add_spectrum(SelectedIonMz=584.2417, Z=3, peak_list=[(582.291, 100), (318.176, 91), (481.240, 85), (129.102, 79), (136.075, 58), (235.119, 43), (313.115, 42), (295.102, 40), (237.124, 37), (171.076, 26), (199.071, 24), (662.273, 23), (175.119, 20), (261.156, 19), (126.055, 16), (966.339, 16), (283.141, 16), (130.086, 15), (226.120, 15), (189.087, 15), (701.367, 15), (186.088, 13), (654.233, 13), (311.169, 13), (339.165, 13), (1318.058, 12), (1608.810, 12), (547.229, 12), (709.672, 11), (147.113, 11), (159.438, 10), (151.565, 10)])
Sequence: ESNPHC(cam)GSDGQTYGNK
Reliability: fairly confident, 90%
Formula: C69H103N23O29S; Share of listed intensity explained: 71%; Backbone bonds with an ion: 6 of 15; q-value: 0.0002; Protein: Serine protease inhibitor Kazal-type 6 (SPINK6, Q6UWN8); Protein positions: 43-58; Protein's organism: Homo sapiens; Order not shown by the fragments: E1-P4, H5-Q11
Interpreted peaks: 147.113 y1 | 261.156 y2 | 318.176 y3 | 481.240 y4 | 582.291 y5 | 662.273 y12^2 | 129.102 y1-H2O | 130.086 y1-NH3 | 199.071 b2-H2O | 313.115 b3-H2O | 547.229 b5-H2O | 966.339 b9-H2O | 189.087 a2 | 186.088 internal GQ | 235.119 internal PH | 654.233 internal PHC(cam)GSD | 136.075 Imm-Y

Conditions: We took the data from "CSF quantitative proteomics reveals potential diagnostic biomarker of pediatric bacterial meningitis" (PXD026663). The specimen is from Homo sapiens. CSF 50 ul, RapigestSF denaturation, DTT reduction, IAM alkylation, overnight trypsin digestion, desalting; nanoLC (EASY-nLC 1000) Q Exactive Plus, 120 min gradient, DDA HCD. Sample conditions: material: cerebrospinal fluid. Digested with trypsin. Fragment m/z values are singly charged equivalents where a charge could be assigned, and as recorded otherwise.